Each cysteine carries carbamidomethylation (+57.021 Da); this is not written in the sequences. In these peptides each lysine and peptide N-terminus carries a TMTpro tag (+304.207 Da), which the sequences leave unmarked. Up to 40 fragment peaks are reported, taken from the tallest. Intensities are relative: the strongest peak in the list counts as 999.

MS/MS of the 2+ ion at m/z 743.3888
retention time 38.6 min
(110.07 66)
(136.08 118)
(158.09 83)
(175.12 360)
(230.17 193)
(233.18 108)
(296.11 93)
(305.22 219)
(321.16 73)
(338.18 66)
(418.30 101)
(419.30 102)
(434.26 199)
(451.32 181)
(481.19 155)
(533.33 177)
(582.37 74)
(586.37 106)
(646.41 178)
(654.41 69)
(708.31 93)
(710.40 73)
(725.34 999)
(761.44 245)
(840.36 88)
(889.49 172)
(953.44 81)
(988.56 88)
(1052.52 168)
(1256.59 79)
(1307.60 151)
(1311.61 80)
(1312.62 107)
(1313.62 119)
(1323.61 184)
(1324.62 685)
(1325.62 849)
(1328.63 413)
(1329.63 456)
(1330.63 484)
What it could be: {"EVLDQVCYR": "high"}
Chemical formula: C58[13C]7H105N15[15N]2O20S | Monoisotopic mass: 1484.7618 Da | Precursor error: +0.8 ppm | Matched intensity: 43% | Bond coverage: 8 of 8 | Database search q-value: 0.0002 | From protein: Splicing factor 3A subunit 1 (SF3A1, Q15459) | Residues: 238-246 | Species: Homo sapiens | Precursor neutral mass: 1484.763 Da
Peaks accounted for: y1 +R 175.12 | y2 +Y 338.18 | y5 +QVC 725.34 | y6 +D 840.36 | y7 +L 953.44 | y8 +V 1052.52 | b1 +E 434.26 | b2 +V 533.33 | b3 +L 646.41 | b4 +D 761.44 | b5 +Q 889.49 | b6 +V 988.56 | y1-NH3 158.09 | y2-NH3 321.16 | y3-NH3 481.19 | y5-NH3 708.31 | Imm-Y 136.08 | intact tag 305.22

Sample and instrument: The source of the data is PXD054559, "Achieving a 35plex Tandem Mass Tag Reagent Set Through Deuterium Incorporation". Origin (species): Homo sapiens. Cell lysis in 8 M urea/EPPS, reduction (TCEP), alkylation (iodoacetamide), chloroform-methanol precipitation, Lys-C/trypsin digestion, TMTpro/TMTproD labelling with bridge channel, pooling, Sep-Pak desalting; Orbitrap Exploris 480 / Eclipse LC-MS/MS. Conditions of this sample: material: cells. Digestion: trypsin. Fragmentation mode: HCD.